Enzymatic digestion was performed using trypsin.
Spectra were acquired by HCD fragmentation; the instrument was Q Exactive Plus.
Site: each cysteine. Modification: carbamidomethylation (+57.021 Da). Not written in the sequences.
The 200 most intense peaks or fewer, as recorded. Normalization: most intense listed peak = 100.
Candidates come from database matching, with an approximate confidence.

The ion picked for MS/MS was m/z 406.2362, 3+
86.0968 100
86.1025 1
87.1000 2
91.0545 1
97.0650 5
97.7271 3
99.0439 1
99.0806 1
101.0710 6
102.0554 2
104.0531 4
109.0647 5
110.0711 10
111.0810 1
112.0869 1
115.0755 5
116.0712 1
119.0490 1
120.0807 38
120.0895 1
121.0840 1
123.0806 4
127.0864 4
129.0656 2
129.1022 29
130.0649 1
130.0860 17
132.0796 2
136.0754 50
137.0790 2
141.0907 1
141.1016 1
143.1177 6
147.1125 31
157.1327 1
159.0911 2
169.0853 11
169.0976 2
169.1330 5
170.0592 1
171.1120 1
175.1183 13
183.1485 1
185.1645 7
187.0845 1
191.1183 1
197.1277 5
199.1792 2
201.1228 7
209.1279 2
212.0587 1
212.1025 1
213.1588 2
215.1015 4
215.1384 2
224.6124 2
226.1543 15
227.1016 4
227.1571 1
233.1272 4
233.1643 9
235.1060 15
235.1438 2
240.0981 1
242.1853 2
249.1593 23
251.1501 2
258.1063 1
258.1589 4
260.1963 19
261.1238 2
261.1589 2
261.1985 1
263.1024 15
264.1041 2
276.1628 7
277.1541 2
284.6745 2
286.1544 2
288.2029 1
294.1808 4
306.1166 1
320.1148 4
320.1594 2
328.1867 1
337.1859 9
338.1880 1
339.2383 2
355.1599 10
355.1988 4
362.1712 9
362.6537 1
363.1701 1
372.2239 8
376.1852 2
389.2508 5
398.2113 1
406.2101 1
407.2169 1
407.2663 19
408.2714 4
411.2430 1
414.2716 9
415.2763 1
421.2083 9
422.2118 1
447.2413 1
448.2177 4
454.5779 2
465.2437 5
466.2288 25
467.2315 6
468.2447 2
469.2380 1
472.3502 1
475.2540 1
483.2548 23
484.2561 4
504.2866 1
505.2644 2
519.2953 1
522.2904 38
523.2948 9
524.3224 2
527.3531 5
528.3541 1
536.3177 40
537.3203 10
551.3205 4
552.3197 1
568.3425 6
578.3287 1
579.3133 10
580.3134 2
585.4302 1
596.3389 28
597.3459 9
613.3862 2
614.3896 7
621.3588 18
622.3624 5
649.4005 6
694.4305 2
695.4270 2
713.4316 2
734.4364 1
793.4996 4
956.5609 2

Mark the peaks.
147.1125 y1 +K
260.1963 y2 +L
522.2904 y4 +DF
621.3588 y5 +V
734.4364 y6 +I
226.1543 b2 +KP
355.1988 b3 +E
483.2548 b4 +Q
596.3389 b5 +I
129.1022 y1-18
130.0860 y1-17
242.1853 y2-18
389.2508 y3-18
505.2644 y4-17
209.1279 b2-17
337.1859 b3-18
169.0976 b3-18^2+
465.2437 b4-18
466.2288 b4-17
233.1272 b4-18^2+
578.3287 b5-18
579.3133 b5-17
568.3425 a5
185.1645 internal IV-28
213.1588 internal IV
215.1015 internal VD
227.1016 internal PE
233.1643 internal FL-28
235.1060 internal DF-28
240.0981 internal EQ-18
258.1063 internal EQ
261.1589 internal FL
263.1024 internal DF
328.1867 internal IVD
355.1599 internal PEQ
362.1712 internal VDF
376.1852 internal DFL
468.2447 internal PEQI
475.2540 internal IVDF
86.0968 imm(L/I)
101.0710 imm(Q)
102.0554 imm(E)
120.0807 imm(F)
87.1000 imm(L/I) 13C
121.0840 imm(F) 13C
227.1571 b2 13C
261.1985 y2 13C
264.1041 internal DF 13C
338.1880 b3-18 13C
467.2315 b4-17 13C
484.2561 b4 13C
523.2948 y4 13C
580.3134 b5-17 13C
597.3459 b5 13C
622.3624 y5 13C

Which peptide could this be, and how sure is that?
{"KPEQIVDFLK": "99%"}

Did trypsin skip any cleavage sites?
None were missed.

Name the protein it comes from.
Serine/threonine-protein phosphatase 6 regulatory subunit 3 (Ppp6r3, Q922D4), residues 135 to 144.